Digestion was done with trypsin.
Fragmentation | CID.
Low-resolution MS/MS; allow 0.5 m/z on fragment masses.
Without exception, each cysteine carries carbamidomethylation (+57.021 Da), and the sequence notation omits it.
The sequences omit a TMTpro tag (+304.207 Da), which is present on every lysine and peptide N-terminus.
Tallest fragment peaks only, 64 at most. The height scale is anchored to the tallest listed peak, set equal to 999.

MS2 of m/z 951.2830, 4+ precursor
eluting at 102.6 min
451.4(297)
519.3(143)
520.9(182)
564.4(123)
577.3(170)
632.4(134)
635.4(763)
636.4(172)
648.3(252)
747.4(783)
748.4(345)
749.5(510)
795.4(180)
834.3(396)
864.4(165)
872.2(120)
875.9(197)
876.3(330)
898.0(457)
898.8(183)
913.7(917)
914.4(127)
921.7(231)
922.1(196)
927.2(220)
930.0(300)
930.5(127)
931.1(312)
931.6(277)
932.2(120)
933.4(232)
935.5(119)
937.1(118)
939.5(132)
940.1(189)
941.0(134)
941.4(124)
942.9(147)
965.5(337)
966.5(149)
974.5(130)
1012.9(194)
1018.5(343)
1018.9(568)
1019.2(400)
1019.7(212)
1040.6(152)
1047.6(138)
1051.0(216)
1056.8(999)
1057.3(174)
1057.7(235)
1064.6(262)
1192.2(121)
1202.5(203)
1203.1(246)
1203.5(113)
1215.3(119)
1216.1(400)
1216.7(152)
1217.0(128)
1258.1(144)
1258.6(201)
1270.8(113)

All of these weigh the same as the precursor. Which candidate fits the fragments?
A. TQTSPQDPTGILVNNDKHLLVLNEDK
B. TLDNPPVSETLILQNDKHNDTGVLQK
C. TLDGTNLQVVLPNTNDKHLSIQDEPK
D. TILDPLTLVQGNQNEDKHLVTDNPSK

Which one? D, TILDPLTLVQGNQNEDKHLVTDNPSK. Matches (b and y ions) = 6 for A, 11 for B, 7 for C and 18 for D.

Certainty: high
Annotated peaks: {"y1": 451.4, "y3": 635.4, "y4": 749.5, "y5": 864.4, "y6": 965.5, "y7": 1064.6, "y11^2": 931.6, "b2": 519.3, "b3": 632.4, "b4": 747.4, "b9": 1270.8, "b19^3": 913.7, "b22^3": 1018.9, "b23^3": 1056.8, "y7-17": 1047.6, "y3 iso1": 636.4, "b4 iso1": 748.4, "y6 iso1": 966.5}